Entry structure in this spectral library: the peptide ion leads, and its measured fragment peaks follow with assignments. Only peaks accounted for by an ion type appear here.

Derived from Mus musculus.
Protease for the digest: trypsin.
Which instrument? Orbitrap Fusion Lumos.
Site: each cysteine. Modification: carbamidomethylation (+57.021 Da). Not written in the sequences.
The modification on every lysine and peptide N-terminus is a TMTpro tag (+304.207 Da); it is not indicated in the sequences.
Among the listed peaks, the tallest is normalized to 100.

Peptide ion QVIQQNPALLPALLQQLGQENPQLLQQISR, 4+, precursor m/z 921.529
    1015.583  100 (b6)
    1082.628  89 (y9)
    645.424  86 (b3)
    532.341  67 (b2)
    773.483  59 (b4)
    282.181  48 (int. PAL)
    1510.791  42 (y13)
    901.541  41 (b5)
    433.272  32 (b1)
    744.437  32 (y6)
    1166.647  32 (b8-NH3)
    1196.671  31 (y10)
    169.097  26 (int. PA)
    631.351  22 (y5)
    998.557  22 (b6-NH3)
    857.518  20 (y7)
    395.265  19 (int. PALL)
    1325.714  18 (y11)
    1623.872  18 (y14)
    1112.636  17 (b7)
    1183.672  16 (b8)
    503.293  15 (y4)
    262.150  14 (y2)
    257.124  13 (int. QQ)
    651.381  12 (int. PALLQQ)
    242.150  11 (int. IQ)
    1409.838  10 (b10)
    226.118  10 (int. PQ)
    1493.767  10 (y13-NH3)
    175.119  9 (y1)
    1296.757  9 (b9)
    523.323  9 (int. PALLQ)
    243.108  9 (int. QN)
    1453.771  9 (y12)
    370.208  9 (int. IQQ)
    1392.816  8 (b10-NH3)
    141.102  8 (int. PA-CO)
P(correct): 0.99

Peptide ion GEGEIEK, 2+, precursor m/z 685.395
    677.341  100 (b4)
    451.319  81 (y1)
    305.214  53 (intact tag)
    580.362  40 (y2)
    919.467  39 (b6)
    649.346  35 (a4)
    790.425  34 (b5)
    491.278  26 (b2)
    693.445  26 (y3)
    879.508  24 (y5)
    548.299  22 (b3)
    362.235  21 (b1)
    463.283  17 (a2)
    762.430  13 (a5)
    822.489  7 (y4)
    891.472  7 (a6)
    562.350  6 (y2-H2O)
P(correct): 0.99

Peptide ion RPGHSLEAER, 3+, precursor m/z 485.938
    995.489  100 (y9)
    175.119  71 (y1)
    704.357  44 (y6)
    110.071  44 (Imm-H)
    375.197  26 (y3)
    1081.606  24 (b7)
    1455.799  22 (parent)
    841.416  20 (y7)
    158.092  17 (y1-NH3)
    898.436  17 (y8)
    598.363  16 (b3-NH3)
    305.214  15 (intact tag)
    617.325  15 (y5)
    112.087  14 (Imm-R-NH3)
    1053.612  12 (a7)
    839.480  10 (b5)
    504.241  10 (y4)
    621.299  7 (int. PGHSLE)
    287.135  7 (y2-NH3)
    822.454  6 (b5-NH3)
    292.140  6 (int. PGH)
P(correct): 0.99

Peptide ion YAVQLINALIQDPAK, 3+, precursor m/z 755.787
    766.440  100 (b4)
    619.409  86 (y3)
    1177.688  81 (b8)
    879.524  77 (b5)
    451.319  43 (y1)
    638.382  29 (b3)
    992.608  25 (b6)
    539.314  23 (b2)
    734.435  15 (y4)
    522.356  13 (y2)
    862.494  11 (y5)
    299.171  9 (int. AVQ)
    305.214  8 (intact tag)
    468.277  8 (b1)
    136.075  7 (Imm-Y)
    228.134  7 (int. VQ)
    845.466  7 (y5-NH3)
    1106.649  7 (b7)
    975.578  5 (y6)
    341.218  5 (int. VQL)
    244.092  5 (int. QD)
    199.180  4 (int. LI-CO)
    186.087  4 (int. NA)
    357.176  4 (int. IQD)
    242.149  3 (int. QL)
    1290.770  3 (b9)
    851.529  3 (a5)
    412.254  3 (int. AVQL)
    227.175  3 (int. LI)
P(correct): 0.99

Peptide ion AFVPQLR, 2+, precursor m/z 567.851
    175.119  100 (y1)
    496.287  90 (y4-NH3)
    622.387  89 (b3)
    523.319  71 (b2)
    513.314  54 (y4)
    305.214  47 (intact tag)
    376.251  36 (b1)
    339.202  29 (int. PQL)
    120.080  25 (Imm-F)
    759.449  24 (y6)
    594.392  18 (a3)
    158.092  17 (y1-NH3)
    438.272  16 (int. VPQL)
P(correct): 0.95

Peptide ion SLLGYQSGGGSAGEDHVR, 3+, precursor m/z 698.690
    675.435  100 (b4)
    136.075  69 (Imm-Y)
    505.330  48 (b2)
    411.246  47 (y3)
    618.414  41 (b3)
    1128.501  35 (y12)
    392.246  27 (b1)
    1041.469  26 (y11)
    712.336  20 (y6)
    838.498  20 (b5)
    810.504  19 (a5)
    175.118  18 (y1)
    984.448  14 (y10)
    783.374  13 (y7)
    927.427  11 (y9)
    870.406  10 (y8)
    477.335  9 (a2)
    526.273  9 (y4)
    1110.484  8 (y12-H2O)
    305.214  8 (intact tag)
    1239.536  7 (y13-NH3)
    110.071  6 (Imm-H)
    590.419  6 (a3)
    274.187  6 (y2)
    487.319  5 (b2-H2O)
    394.219  5 (y3-NH3)
    655.315  4 (y5)
    1256.555  4 (y13)
    1238.549  4 (y13-H2O)
    356.672  4 (y6²⁺)
    292.129  4 (int. YQ)
    253.092  3 (int. DH)
    966.557  3 (b6)
P(correct): 0.99